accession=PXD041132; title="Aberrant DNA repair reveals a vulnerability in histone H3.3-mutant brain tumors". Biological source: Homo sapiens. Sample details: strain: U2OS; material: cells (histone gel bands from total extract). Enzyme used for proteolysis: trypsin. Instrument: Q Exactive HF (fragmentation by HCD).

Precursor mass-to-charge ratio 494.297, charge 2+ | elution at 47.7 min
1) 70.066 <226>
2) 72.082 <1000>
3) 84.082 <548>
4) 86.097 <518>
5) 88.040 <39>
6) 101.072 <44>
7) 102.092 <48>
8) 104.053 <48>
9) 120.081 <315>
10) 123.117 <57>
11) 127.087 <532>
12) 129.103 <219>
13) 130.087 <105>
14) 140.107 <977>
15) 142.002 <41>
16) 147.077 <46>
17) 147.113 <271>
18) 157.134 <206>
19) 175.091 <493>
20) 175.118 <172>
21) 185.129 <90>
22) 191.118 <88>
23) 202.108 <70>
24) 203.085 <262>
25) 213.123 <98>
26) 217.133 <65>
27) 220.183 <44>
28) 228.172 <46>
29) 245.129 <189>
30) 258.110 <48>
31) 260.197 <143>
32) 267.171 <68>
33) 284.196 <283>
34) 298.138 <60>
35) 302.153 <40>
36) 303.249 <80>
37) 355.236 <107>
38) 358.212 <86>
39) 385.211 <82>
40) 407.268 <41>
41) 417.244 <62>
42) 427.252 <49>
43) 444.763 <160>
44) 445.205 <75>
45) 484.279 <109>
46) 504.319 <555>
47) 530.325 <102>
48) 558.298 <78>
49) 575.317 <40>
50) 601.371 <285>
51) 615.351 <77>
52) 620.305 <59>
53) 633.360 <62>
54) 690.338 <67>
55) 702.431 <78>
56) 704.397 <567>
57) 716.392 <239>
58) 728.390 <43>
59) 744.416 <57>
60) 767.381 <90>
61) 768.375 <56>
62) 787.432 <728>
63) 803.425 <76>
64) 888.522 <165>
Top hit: VK[+56.0262]AEPFIK
Confidence: high
Competing matches: none
Bonds covered: 7 of 7
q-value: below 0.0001
Protein: Eukaryotic translation initiation factor 5 (EIF5, P55010)
Residues: 373-380
Species: Homo sapiens
Measured neutral mass: 986.579 Da
Order not shown by the fragments: none
Annotation: 70.07 [Imm-P], 72.08 [Imm-V], 84.08 [Imm-K-NH3], 86.10 [Imm-L/I], 120.08 [Imm-F], 129.10 [y1-H2O], 130.09 [y1-NH3], 147.11 [y1], 217.13 [int. PF-CO], 245.13 [int. PF], 260.20 [y2], 267.17 [b2-NH3], 284.20 [b2], 298.14 [int. AEP], 355.24 [b3], 358.21 [int. PFI], 385.21 [int. K[+56.0262]AE], 407.27 [y3], 444.76 [y7++], 445.21 [int. AEPF], 484.28 [b4], 504.32 [y4], 615.35 [y5-H2O], 633.36 [y5], 704.40 [y6], 728.39 [b6], 888.52 [y7]